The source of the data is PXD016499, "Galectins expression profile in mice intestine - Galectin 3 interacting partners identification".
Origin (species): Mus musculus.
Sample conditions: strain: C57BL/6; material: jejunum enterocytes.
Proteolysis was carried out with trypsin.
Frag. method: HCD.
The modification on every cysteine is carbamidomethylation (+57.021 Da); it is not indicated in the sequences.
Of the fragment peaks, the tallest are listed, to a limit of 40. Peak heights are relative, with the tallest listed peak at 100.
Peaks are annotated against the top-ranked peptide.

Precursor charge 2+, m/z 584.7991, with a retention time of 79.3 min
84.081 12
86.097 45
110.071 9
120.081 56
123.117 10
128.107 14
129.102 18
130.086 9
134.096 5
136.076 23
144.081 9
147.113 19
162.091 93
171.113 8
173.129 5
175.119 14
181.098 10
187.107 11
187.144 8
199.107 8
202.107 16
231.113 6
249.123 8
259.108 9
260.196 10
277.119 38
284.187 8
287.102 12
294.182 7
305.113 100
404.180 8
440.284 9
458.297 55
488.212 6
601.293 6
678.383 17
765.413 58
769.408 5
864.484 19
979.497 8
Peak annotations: 147.113: y1, 260.196: y2, 458.297: y4, 678.383: y6, 765.413: y7, 864.484: y8, 979.497: y9, 305.113: b2, 404.180: b3, 129.102: y1-H2O, 130.086: y1-NH3, 440.284: y4-H2O, 287.102: b2-H2O, 162.091: a1, 277.119: a2, 171.113: int. PT-CO, 181.098: int. PT-H2O, 187.107: int. VS, 199.107: int. PT, 84.081: imm(K-NH3), 86.097: imm(L/I), 120.081: imm(F), 136.076: imm(Y)
Top candidate: [Acetyl]-FDVSGYPTIK (low); or [Acetyl]-FDVSGYPTLK (low)
These differ only by I and L, which have the same mass.